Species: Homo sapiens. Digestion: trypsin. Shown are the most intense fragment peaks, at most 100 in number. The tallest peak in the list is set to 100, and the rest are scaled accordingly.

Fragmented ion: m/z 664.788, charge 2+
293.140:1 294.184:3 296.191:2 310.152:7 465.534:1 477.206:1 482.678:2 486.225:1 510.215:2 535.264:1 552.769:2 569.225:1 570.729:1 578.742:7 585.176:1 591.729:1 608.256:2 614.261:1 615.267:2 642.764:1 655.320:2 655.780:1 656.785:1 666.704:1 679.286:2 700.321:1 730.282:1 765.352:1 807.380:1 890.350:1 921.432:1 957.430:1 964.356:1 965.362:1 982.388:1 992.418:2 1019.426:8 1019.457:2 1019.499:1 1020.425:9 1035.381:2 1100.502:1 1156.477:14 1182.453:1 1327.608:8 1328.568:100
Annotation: 294.184 y2, 679.286 y5, 1019.426 y8, 510.215 y8++, 1156.477 y9, 578.742 y9++, 614.261 y10++, 310.152 b3, 964.356 b8, 482.678 b8++, 1035.381 b9, 1182.453 b10, 591.729 b10++, 655.780 precursor-H2O++, 1328.568 precursor, 965.362 b8 iso1, 1020.425 y8 iso1
Rank 1: TAHPDQY(ph)AAFK
Reliability: secure, 98%
Molecular formula: C57H82N15O20P
Monoisotopic mass: 1327.5598 Da
Intensity explained: 78%
Bonds covered: 7 of 10
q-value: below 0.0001
Species: Homo sapiens
Measured neutral mass: 1327.561 Da
Order not fixed by the main ion series: P4-Q6, Y7-A8